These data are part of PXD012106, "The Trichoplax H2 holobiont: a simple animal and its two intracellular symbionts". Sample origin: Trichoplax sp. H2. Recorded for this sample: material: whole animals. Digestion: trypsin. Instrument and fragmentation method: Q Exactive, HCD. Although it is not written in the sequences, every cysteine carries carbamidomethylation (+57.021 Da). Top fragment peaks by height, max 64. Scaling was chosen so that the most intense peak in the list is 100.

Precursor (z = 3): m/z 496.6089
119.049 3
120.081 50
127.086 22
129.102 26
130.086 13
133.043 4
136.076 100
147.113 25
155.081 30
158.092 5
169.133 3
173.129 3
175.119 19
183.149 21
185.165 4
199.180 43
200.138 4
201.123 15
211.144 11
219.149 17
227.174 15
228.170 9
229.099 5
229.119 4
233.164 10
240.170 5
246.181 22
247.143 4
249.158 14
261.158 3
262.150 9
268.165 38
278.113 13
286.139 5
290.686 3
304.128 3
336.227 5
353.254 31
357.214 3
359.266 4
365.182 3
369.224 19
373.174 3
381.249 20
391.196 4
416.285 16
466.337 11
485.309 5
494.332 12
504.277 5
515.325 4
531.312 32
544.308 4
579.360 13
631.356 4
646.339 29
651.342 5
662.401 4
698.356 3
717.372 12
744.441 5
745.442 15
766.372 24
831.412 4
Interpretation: GPLIIYNADN(deam)GIVK (prob. 0.99)
Modifications: deamidation on N10
Molecular formula: C68H110N16O21
Calculated mass: 1486.8031 Da
Mass error: +1.2 ppm
Backbone bonds with an ion: 12 of 13
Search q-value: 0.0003
Protein match: Large ribosomal subunit protein uL4 C-terminal domain-containing protein (TRIADDRAFT_63312, B3RZ62)
Residues: 183-196
Order not fixed by the main ion series: G1-P2
Fragment matches:
119.049 3 unassigned
120.081 50 unassigned
127.086 22 a2
129.102 26 y1-H2O
130.086 13 y1-NH3
133.043 4 unassigned
136.076 100 immonium Y
147.113 25 y1
155.081 30 b2
158.092 5 unassigned
169.133 3 unassigned
173.129 3 unassigned
175.119 19 unassigned
183.149 21 PL-CO internal
185.165 4 unassigned
199.180 43 LI-CO internal
200.138 4 unassigned
201.123 15 unassigned
211.144 11 PL internal
219.149 17 unassigned
227.174 15 LI internal
228.170 9 y2-H2O
229.099 5 unassigned
229.119 4 unassigned
233.164 10 unassigned
240.170 5 a3
246.181 22 y2
247.143 4 unassigned
249.158 14 unassigned
261.158 3 unassigned
262.150 9 unassigned
268.165 38 b3
278.113 13 YN internal
286.139 5 N(deam)GI internal
290.686 3 unassigned
304.128 3 unassigned
336.227 5 unassigned
353.254 31 a4
357.214 3 unassigned
359.266 4 y3
365.182 3 unassigned
369.224 19 unassigned
373.174 3 unassigned
381.249 20 b4
391.196 4 IYN internal
416.285 16 y4
466.337 11 a5
485.309 5 unassigned
494.332 12 b5
504.277 5 IIYN internal
515.325 4 unassigned
531.312 32 y5
544.308 4 unassigned
579.360 13 unassigned
631.356 4 unassigned
646.339 29 y6
651.342 5 unassigned
662.401 4 unassigned
698.356 3 unassigned
717.372 12 y7
744.441 5 unassigned
745.442 15 unassigned
766.372 24 unassigned
831.412 4 y8